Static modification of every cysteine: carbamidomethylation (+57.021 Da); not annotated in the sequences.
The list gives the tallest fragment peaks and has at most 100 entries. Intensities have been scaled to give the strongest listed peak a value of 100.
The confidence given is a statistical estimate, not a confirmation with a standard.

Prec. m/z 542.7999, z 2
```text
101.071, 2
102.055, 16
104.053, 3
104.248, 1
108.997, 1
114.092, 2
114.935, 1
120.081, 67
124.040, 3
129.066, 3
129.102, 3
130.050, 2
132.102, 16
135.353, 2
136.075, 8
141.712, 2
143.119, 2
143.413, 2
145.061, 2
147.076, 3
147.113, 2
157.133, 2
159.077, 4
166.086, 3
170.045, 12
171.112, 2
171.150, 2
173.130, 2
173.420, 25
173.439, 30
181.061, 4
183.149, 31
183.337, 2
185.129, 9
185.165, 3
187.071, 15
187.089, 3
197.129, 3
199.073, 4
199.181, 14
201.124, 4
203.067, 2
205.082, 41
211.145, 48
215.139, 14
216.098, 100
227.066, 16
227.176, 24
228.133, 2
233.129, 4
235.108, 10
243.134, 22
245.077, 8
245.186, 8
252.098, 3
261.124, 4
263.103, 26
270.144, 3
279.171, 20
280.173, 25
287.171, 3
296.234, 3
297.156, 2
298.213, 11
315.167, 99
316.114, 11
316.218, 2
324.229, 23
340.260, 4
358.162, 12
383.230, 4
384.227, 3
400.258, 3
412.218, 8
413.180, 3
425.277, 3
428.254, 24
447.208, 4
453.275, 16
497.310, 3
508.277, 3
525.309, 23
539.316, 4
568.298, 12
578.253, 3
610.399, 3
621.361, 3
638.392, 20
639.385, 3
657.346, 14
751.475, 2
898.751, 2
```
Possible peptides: {"TNVIPIIEDA": "99%"}
Calculated monoisotopic mass: 1083.5812 Da | Precursor error: +3.7 ppm | Explained intensity: 44% | Backbone bonds with an ion: 7 of 9 | Observed mass: 1083.585 Da
Fragment annotation: y2 = 205.082, y4 = 447.208, y6 = 657.346, b2 = 216.098, b3 = 315.167, b4 = 428.254, b5 = 525.309, b6 = 638.392, b7 = 751.475, y2-H2O = 187.071, y3-H2O = 316.114, b2-NH3 = 199.073, b3-H2O = 297.156, b5-NH3 = 508.277, b6-NH3 = 621.361, a3 = 287.171, a4 = 400.258, a5 = 497.310, internal-IPI = 324.229, internal-IED = 358.162, internal-PIIE = 453.275, internal-PIIED = 568.298, Imm-E = 102.055

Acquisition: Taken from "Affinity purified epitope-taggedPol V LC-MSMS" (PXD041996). organism=Arabidopsis thaliana. Conditions of this sample: strain: T87 cell line; material: cultured cells; genotype: stably expressing 3xFLAG-10xHis-NRPE1 and GFP; extract: anti-FLAG affinity purified Pol V complex; medium: JPL3 medium. Peptides were generated by digestion with trypsin. Acquisition: HCD on Q Exactive.